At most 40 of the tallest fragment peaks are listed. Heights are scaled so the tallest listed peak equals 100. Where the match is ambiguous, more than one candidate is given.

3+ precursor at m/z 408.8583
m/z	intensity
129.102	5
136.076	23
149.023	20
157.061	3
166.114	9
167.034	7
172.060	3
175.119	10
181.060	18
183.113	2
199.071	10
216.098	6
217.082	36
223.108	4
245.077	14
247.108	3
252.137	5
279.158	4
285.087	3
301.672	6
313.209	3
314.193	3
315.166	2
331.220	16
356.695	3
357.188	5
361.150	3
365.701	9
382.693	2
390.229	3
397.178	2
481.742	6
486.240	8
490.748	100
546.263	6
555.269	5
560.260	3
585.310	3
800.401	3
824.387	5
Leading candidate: DEYSQVGDRR
Posterior probability: 99%
Modifications: none
Chemical formula: C49H77N17O20
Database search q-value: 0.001
Protein: Phosphoglycerate mutase (GPM1, P82612)
Residues: 128-137
Order not fixed by the main ion series: Y3-S4, G7-D8
What each peak is: [(490.75, "y8^2"), (217.08, "a2"), (136.08, "imm Y"), (331.22, "y2"), (245.08, "b2"), (175.12, "y1"), (166.11, "y2^2"), (365.70, "y6^2"), (486.24, "y4-NH3"), (301.67, "y5^2"), (216.10, "internal SQ"), (481.74, "y8-H2O^2"), (546.26, "y9-H2O^2"), (252.14, "y4^2"), (357.19, "y6-NH3^2"), (555.27, "y9^2"), (585.31, "y5-NH3"), (314.19, "y2-NH3"), (800.40, "y7-NH3"), (356.70, "y6-H2O^2"), (313.21, "y2-H2O"), (315.17, "internal SQV")]

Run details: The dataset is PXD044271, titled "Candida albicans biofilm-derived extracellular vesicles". Sampled organism(s): Candida albicans. The enzyme used for digestion was trypsin. Which instrument? Q Exactive HF.